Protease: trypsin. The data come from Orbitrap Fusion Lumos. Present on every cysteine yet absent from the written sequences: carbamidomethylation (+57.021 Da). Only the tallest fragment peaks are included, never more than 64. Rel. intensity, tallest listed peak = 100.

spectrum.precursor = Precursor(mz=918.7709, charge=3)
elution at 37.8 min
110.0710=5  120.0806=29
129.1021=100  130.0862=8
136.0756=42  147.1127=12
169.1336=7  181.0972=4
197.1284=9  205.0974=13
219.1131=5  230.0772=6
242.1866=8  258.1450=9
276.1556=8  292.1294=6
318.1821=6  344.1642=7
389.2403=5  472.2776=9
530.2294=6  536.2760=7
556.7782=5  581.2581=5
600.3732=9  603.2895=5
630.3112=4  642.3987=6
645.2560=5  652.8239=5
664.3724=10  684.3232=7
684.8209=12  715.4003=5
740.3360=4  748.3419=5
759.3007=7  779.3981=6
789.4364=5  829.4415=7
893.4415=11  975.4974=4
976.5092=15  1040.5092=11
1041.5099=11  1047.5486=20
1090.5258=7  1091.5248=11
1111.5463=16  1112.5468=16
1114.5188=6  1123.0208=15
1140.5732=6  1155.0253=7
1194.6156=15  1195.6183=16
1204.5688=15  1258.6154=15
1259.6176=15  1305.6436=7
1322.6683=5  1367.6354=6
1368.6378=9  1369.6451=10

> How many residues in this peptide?
Length: 23 residues.

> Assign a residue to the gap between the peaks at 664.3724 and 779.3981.
The interval measures 115.0257 and matches aspartate (D), residue mass 115.0269.

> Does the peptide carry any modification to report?
Yes. On the peptide: oxidation on M7 and oxidation on M20.

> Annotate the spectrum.
y1	147.1127
y2	276.1556
y3	389.2403
y4	536.2760
y5	664.3724
y6	779.3981
y10^2+	630.3112
y19^2+	1155.0253
b2	205.0974
b3	318.1821
b6	642.3987
b7	789.4364
b9	975.4974
b10	1090.5258
b11	1204.5688
b12	1367.6354
b12^2+	684.3232
b13^2+	748.3419
y1-H2O	129.1021
y1-NH3	130.0862
y2-H2O	258.1450
y4-CH4SO	472.2776
y5-CH4SO	600.3732
y6-CH4SO	715.4003
y11-H2O	1369.6451
b11-CH4SO	1140.5732
int PV-CO	169.1336
int PV	197.1284
int FA	219.1131
int DN	230.0772
int IK	242.1866
int YQ	292.1294
int PVM[Oxidation]	344.1642
int PVM[Oxidation]GE	530.2294
int PVM[Oxidation]GED	645.2560
Imm-F	120.0806
Imm-Y	136.0756
b12 isotope	1368.6378

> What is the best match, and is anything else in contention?
- FGIKPVM[Oxidation]GEDNYQFAFDDKM[Oxidation]IEK - good, 90%

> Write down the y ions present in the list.
y1, y2, y3, y4, y5, y6, y10 and y19.